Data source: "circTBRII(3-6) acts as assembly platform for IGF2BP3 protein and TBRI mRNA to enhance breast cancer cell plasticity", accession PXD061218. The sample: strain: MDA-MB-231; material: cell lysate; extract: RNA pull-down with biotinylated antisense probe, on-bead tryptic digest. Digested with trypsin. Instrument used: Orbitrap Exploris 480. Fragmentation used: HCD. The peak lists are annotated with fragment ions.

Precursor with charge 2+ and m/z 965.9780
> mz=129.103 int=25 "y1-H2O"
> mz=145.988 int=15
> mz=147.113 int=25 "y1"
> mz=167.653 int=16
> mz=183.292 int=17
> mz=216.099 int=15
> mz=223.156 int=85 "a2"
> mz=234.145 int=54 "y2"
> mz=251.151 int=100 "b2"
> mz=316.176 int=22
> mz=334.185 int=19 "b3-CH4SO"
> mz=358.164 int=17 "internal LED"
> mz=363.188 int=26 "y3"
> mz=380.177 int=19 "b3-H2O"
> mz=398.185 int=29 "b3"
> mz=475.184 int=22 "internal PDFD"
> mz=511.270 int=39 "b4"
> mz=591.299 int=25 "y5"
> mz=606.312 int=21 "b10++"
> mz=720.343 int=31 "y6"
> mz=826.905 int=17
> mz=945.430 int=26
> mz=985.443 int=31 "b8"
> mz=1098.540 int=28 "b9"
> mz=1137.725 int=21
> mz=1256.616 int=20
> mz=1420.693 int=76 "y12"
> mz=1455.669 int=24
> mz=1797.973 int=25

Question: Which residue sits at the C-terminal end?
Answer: Lysine, symbol K.

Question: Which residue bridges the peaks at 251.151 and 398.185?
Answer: Spacing 147.034 -> methionine (M) with oxidation, residue mass 147.035.

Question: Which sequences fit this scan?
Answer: HLM(+15.99)LPDFDLLEDIESK, 0.99

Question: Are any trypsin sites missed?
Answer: No site was missed.

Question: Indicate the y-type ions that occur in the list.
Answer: y1, y2, y3, y5, y6 and y12.

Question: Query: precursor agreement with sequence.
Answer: With a calculated m/z of 965.9770, the error comes to +1.1 ppm.